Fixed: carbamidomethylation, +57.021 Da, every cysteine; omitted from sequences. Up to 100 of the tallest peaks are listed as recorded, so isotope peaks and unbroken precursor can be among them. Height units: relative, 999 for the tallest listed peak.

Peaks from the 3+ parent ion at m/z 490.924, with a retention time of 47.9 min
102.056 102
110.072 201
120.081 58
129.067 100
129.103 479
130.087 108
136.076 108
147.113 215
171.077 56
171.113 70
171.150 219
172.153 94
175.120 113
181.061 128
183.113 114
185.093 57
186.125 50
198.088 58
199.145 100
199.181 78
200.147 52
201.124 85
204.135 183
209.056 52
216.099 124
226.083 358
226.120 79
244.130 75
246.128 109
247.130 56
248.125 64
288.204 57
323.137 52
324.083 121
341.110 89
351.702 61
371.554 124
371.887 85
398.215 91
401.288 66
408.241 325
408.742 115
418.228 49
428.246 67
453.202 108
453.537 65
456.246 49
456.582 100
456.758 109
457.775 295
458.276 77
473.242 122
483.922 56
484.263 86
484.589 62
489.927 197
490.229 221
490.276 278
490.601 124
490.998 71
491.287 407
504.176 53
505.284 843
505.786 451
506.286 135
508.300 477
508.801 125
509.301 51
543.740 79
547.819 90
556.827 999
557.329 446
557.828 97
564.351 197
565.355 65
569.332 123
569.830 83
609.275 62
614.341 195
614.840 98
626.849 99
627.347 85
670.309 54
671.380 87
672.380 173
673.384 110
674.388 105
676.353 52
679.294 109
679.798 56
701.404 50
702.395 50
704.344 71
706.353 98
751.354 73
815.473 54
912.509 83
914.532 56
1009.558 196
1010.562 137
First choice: ENDPTVLRSPSAGK
Confidence: 99%
PTMs: none | Formula: C61H103N19O23 | Calculated mass: 1469.7474 Da | Intensity explained: 39% | Cleavages seen: 8 of 13 | Precursor neutral mass: 1469.750 Da
Matched peaks: 102.056 is a1, 129.103 is y1-H2O, 130.087 is y1-NH3, 147.113 is y1, 186.125 is y2-H2O, 204.135 is y2, 216.099 is a2, 226.083 is b2-H2O, 341.110 is b3-H2O, 351.702 is y7^2, 371.554 is y11^3, 371.887 is y11^3 13C, 408.241 is y8^2, 408.742 is y8^2 13C, 457.775 is y9^2, 458.276 is y9^2 13C, 508.300 is y10^2, 508.801 is y10^2 13C, 509.301 is y10^2 13C2, 547.819 is y11-H2O^2, 556.827 is y11^2, 557.329 is y11^2 13C, 557.828 is y11^2 13C2, 614.341 is y12^2, 614.840 is y12^2 13C, 702.395 is y7, 815.473 is y8

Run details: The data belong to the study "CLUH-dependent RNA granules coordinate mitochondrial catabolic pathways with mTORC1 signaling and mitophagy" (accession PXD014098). Organism(s): Mus musculus. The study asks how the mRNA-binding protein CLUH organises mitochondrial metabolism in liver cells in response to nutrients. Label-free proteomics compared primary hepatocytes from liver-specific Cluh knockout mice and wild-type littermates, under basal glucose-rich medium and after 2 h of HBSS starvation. Proteins extracted in 4% SDS, acetone precipitated, reduced/alkylated, LysC/trypsin digested, SDB-RPS StageTip desalted; Easy nLC 1000 with 50 cm C18 column, 240 min gradient, Q Exactive Plus DDA top10 HCD; MaxQuant LFQ. Sample conditions: material: primary hepatocytes; genotype: liver-specific Cluh knockout. Proteins were subjected to digestion with trypsin. Fragmented by HCD.